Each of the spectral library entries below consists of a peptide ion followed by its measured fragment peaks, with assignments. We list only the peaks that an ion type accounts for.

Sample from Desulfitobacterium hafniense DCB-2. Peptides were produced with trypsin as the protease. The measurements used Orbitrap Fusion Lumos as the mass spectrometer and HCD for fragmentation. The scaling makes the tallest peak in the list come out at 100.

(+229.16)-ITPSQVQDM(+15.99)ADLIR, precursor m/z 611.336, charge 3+
101.072	6	immonium Q
158.094	17	y1-NH3
175.121	100	y1
230.172	55	whole tag
271.179	23	y2-NH3
288.206	12	y2
315.262	16	a1
343.258	31	b1
384.264	4	y3-NH3
401.291	99	y3
426.295	5	b2-H2O
444.306	50	b2
516.319	20	y4
587.356	9	y5
600.397	5	a4
628.393	15	b4
670.394	15	y6-CH4SO
728.457	13	a5
756.452	31	b5
785.422	20	y7-CH4SO
849.420	5	y7
855.521	4	b6
913.481	15	y8-CH4SO
1012.550	6	y9-CH4SO
Match probability: 99%

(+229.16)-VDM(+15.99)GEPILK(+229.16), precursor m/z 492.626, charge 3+
102.056	13	immonium E
183.151	45	internal PI-CO
187.073	8	internal GE
211.146	11	internal PI
227.104	4	internal EP
230.172	27	whole tag
284.126	2	internal GEP
301.246	9	a1
329.241	13	b1
350.255	3	y4^2+
376.279	51	y1
416.274	4	a2
444.269	58	b2
489.364	100	y2
527.307	8	b3-CH4SO
584.329	22	b4-CH4SO
591.306	17	b3
602.449	24	y3
620.332	5	a4
648.327	33	b4
699.502	45	y4
713.372	25	b5-CH4SO
749.375	12	a5
777.371	28	b5
Match probability: 99%